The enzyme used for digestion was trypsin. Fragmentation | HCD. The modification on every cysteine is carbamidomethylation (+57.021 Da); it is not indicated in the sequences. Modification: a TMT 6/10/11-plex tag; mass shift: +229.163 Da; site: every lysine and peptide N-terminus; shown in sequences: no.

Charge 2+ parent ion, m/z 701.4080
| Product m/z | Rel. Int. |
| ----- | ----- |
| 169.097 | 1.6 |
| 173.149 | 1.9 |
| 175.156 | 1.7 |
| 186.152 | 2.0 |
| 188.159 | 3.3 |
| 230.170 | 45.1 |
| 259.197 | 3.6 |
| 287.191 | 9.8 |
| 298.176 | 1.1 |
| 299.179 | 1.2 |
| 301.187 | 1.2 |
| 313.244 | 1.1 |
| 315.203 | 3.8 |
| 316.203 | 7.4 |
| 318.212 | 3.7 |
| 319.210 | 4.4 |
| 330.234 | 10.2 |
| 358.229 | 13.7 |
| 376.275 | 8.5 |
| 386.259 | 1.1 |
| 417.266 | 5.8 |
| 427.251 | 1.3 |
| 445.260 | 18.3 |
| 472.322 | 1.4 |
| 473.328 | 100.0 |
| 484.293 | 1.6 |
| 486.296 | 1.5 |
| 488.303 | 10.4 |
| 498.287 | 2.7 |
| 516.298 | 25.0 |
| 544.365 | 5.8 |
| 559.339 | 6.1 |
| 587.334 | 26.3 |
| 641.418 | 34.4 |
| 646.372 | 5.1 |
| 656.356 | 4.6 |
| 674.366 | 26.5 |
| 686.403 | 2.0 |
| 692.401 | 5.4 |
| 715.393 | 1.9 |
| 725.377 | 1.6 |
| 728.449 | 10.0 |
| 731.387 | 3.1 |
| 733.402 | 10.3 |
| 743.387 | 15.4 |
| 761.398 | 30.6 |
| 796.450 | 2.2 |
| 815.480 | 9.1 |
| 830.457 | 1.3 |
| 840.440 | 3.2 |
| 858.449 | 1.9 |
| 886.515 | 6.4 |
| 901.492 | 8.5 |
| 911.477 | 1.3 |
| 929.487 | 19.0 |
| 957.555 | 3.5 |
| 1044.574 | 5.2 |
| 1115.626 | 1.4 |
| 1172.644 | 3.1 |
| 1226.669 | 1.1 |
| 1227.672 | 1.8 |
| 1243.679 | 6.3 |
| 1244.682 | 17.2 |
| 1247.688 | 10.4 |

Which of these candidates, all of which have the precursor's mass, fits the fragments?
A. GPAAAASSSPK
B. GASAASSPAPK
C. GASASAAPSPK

The answer is GASAASSPAPK, option B.

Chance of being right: 0.99
Interpreted peaks: 169.10 [internal PA]; 230.17 [tag ion]; 259.20 [a1]; 287.19 [b1]; 330.23 [a2]; 358.23 [b2]; 376.28 [y1]; 417.27 [a3]; 427.25 [b3-H2O]; 445.26 [b3]; 473.33 [y2]; 488.30 [a4]; 498.29 [b4-H2O]; 516.30 [b4]; 544.37 [y3]; 559.34 [a5]; 587.33 [b5]; 641.42 [y4]; 646.37 [a6]; 656.36 [b6-H2O]; 674.37 [b6]; 692.40 [p-H2O^2+]; 728.45 [y5]; 733.40 [a7]; 743.39 [b7-H2O]; 761.40 [b7]; 815.48 [y6]; 830.46 [a8]; 840.44 [b8-H2O]; 858.45 [b8]; 886.52 [y7]; 901.49 [a9]; 911.48 [b9-H2O]; 929.49 [b9]; 957.56 [y8]; 1115.63 [y10]